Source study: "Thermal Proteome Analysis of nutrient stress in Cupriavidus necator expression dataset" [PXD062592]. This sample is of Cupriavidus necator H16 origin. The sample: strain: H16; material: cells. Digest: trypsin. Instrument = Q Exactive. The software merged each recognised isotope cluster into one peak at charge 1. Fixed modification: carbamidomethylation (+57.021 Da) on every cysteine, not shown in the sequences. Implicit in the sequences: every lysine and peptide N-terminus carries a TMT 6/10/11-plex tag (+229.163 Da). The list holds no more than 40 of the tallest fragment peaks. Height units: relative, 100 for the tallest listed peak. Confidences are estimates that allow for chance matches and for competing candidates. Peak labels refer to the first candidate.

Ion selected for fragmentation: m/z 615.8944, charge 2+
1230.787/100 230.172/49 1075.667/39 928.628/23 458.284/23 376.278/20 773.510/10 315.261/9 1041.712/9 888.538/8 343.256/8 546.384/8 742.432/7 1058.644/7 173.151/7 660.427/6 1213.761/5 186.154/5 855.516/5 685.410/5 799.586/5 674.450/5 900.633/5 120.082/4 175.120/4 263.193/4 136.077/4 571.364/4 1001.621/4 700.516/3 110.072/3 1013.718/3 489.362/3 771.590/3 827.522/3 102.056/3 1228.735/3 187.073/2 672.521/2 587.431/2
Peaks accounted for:
mz,ion
376.278,y1
489.362,y2
546.384,y3
660.427,y4
773.510,y5
888.538,y6
343.256,b1
458.284,b2
571.364,b3
685.410,b4
742.432,b5
855.516,b6
315.261,a1
827.522,a6
1230.787,precursor
230.172,tag ion
Best match: IDLNGIK
Est. probability: 0.99
Also possible: none found
Mods: only the fixed ones
Formula: C50[13C]8H101N11[15N]2O15
Calculated mass: 1229.7749 Da
Error: -0.5 ppm
Matched intensity: 64%
Bonds covered: 6 of 6
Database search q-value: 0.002
From protein: DUF5666 domain-containing protein (H16_A0496, Q0KEC5)
Protein positions: 165-171
Peptide ends: one end was not made by the enzyme
Order not fixed by the main ion series: none